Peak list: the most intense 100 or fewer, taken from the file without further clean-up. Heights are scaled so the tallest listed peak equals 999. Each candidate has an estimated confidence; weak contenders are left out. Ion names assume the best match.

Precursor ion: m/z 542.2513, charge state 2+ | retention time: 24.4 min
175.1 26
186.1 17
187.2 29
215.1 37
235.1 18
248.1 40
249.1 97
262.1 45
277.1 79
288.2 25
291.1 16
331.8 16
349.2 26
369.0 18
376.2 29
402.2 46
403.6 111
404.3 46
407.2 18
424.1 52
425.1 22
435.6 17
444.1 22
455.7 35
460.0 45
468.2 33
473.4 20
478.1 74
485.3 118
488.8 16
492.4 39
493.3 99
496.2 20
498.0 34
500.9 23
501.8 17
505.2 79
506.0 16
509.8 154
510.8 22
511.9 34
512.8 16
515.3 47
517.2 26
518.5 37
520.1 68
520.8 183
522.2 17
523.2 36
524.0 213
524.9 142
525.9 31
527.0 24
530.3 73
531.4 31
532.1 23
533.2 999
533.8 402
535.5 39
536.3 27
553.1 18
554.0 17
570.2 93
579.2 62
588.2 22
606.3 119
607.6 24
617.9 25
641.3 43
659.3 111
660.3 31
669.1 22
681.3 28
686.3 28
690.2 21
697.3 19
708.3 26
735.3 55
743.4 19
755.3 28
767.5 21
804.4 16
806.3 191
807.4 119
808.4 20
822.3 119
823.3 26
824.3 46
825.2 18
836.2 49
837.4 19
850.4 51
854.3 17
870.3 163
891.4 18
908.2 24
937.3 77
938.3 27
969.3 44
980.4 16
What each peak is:
533.2 → p-18^2
606.3 → y5
822.3 → y7
485.3 → y8^2
505.2 → y4
937.3 → b8
478.1 → b4
579.2 → b5
735.3 → y6
836.2 → b7
262.1 → b2
969.3 → y8
248.1 → y2
376.2 → y3
938.3 → b8 M+1
708.3 → b6
349.2 → b3
823.3 → y7 M+1
690.2 → b6-18
837.4 → b7 M+1
Rank 1: (carb)-AFSETEQTK
Est. probability: 90%
Other candidates: none
Formula: C45H70N12O19; Precursor mass error: +0.0 ppm; Bonds covered: 8 of 8; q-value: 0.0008; From protein: eIF5-mimic protein 1 (BZW2, Q9Y6E2); Residues: 142-150; Taxon: Homo sapiens; Precursor neutral mass: 1082.488 Da; Order not shown by the fragments: none

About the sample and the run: Sample organism: Homo sapiens. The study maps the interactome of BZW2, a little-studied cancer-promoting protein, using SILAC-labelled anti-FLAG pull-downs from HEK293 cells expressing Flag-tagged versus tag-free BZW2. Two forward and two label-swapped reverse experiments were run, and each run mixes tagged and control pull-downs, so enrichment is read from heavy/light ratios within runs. Experimental condition: strain: HEK293; material: cells; genotype: stable BZW2 expression; extract: anti-FLAG immunoprecipitation. Protease: trypsin. Instrument = Orbitrap Fusion; fragmentation = CID. Fragment m/z values are accurate only to about 0.5.